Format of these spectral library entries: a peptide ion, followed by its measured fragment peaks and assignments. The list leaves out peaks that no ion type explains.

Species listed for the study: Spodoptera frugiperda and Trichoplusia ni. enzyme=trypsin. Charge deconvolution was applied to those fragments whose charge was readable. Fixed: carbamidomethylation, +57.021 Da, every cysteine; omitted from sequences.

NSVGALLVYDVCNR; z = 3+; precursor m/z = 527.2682
136.0760 [5946] = imm. Y, 175.1184 [577] = y1,
242.1487 [556] = int GAL, 289.1635 [463] = y2,
449.1902 [1070] = y3, 525.2721 [899] = b6-NH3,
542.2997 [670] = b6, 548.2614 [3506] = y4,
638.3563 [876] = b7-NH3, 663.2878 [7001] = y5,
826.3536 [10000] = y6, 925.4189 [3188] = y7
Match confidence: 0.99

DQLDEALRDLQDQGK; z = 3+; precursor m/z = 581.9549
129.1022 [359] = y1-H2O, 130.0866 [163] = y1-NH3,
147.1127 [328] = y1, 186.1237 [206] = y2-H2O,
201.1234 [175] = int LD-CO, 204.1346 [853] = y2,
216.0979 [243] = a2, 226.0826 [469] = b2-H2O,
227.0663 [873] = b2-NH3, 229.1179 [216] = int LD,
244.0930 [2830] = b2, 245.0764 [179] = int DE,
314.1826 [254] = y3-H2O, 315.1659 [526] = y3-NH3,
316.1126 [144] = int DEA, 332.1930 [972] = y3,
447.2206 [461] = y4, 575.2814 [308] = y5,
627.8253 [266] = y11-H2O++, 628.3185 [380] = y11-NH3++,
688.3629 [229] = y6, 941.4722 [726] = b8,
959.4904 [511] = y8, 1054.5551 [643] = y9-H2O,
1056.4971 [1021] = b9, 1072.5775 [807] = y9,
1143.6118 [1689] = y10, 1169.5804 [1417] = b10,
1272.6554 [3208] = y11, 1297.6410 [323] = b11,
1369.6628 [664] = y12-H2O, 1387.6825 [7607] = y12,
1483.7449 [600] = y13-NH3, 1500.7667 [10000] = y13,
1610.8098 [342] = y14-H2O, 1611.7985 [1569] = y14-NH3
Match confidence: 0.99

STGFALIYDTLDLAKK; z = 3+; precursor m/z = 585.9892
120.0807 [620] = imm. F, 129.1022 [330] = y1-H2O,
136.0757 [1161] = imm. Y, 147.1127 [163] = y1,
161.0919 [2220] = a2, 171.0771 [273] = b2-H2O,
177.1022 [933] = int GF-CO, 185.1284 [335] = int AL,
189.0870 [1622] = b2, 200.1398 [263] = int AK,
205.0976 [1140] = int GF, 219.1133 [207] = int FA,
228.0982 [907] = b3-H2O, 275.2061 [574] = y2,
276.1345 [2964] = int GFA, 279.0961 [188] = int YD,
346.2492 [254] = y3, 389.2195 [1472] = int GFAL,
459.3298 [1006] = y4, 574.3586 [917] = y5,
646.8685 [282] = y11++, 682.3915 [322] = y12++,
687.4431 [294] = y6, 755.9411 [223] = y13++,
784.4366 [604] = y14++, 788.4871 [1147] = y7,
903.5183 [3203] = y8, 1048.5648 [257] = y9-H2O,
1066.5782 [10000] = y9, 1179.6575 [1888] = y10,
1292.7452 [301] = y11
Match confidence: 0.99

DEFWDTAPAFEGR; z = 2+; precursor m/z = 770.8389
120.0809 [2208] = imm. F, 159.0920 [2330] = imm. W,
217.0813 [2145] = a2, 232.1394 [1261] = y2,
245.0768 [5488] = b2, 302.1148 [244] = int WD,
306.1610 [392] = int FW-CO, 334.1547 [715] = int FW,
361.1834 [336] = y3, 392.1455 [1776] = b3,
449.1825 [346] = int FWD, 508.2515 [205] = y4,
578.2275 [369] = b4, 659.3145 [422] = y6-NH3,
676.3417 [10000] = y6, 747.3810 [3625] = y7,
848.4257 [6777] = y8, 945.4358 [711] = y9-H2O,
963.4557 [9204] = y9, 1131.5287 [338] = y10-H2O,
1149.5325 [5635] = y10
Match confidence: 0.99